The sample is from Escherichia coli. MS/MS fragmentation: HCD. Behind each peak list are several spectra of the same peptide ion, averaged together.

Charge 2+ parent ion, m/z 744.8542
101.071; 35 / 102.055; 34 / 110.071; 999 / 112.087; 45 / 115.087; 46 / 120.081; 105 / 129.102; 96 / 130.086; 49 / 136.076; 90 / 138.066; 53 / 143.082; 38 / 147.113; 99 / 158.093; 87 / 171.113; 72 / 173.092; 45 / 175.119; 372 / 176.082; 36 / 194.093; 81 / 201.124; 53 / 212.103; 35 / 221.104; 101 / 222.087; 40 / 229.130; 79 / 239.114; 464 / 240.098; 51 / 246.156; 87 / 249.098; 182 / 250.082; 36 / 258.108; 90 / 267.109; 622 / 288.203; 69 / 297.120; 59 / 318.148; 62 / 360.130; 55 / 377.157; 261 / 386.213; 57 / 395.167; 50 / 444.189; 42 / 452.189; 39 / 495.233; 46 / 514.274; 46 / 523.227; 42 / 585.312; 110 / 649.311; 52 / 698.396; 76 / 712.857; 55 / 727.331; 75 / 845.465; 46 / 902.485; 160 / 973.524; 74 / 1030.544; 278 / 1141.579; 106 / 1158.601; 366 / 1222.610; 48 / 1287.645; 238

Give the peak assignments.
y1 (175.119); y2 (246.156); y6 (649.311); y12 (1222.610); b2 (267.109); b3 (395.167); b4 (452.189); b5 (523.227); y1-NH3 (158.093); y2-NH3 (229.130); y4-CH4SO (386.213); y5-CH4SO (514.274); y6-CH4SO (585.312); y7-CH4SO (698.396); y8-CH4SO (845.465); y9-CH4SO (902.485); y10-CH4SO (973.524); y11-CH4SO (1030.544); y12-CH4SO (1158.601); y13-CH4SO (1287.645); b2-H2O (249.098); b3-H2O (377.157); a2 (239.114); a5 (495.233); parent-CH4SO(2+) (712.857); int(EQ-H2O) (240.098); int(EQ) (258.108); immonium Q (101.071); immonium E (102.055); immonium H (110.071); immonium R-NH3 (112.087); immonium F (120.081)

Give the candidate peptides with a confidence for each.
HEQGAGFIAQGM(ox)AR
Conf.: confident

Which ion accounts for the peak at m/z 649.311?
m/z 649.311 is labelled y6, which refers to the last 6 residues (AQGMAR), charge 1+.

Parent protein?
Acetolactate synthase isozyme 1 large subunit (ilvB, P08142), residues 59 to 72.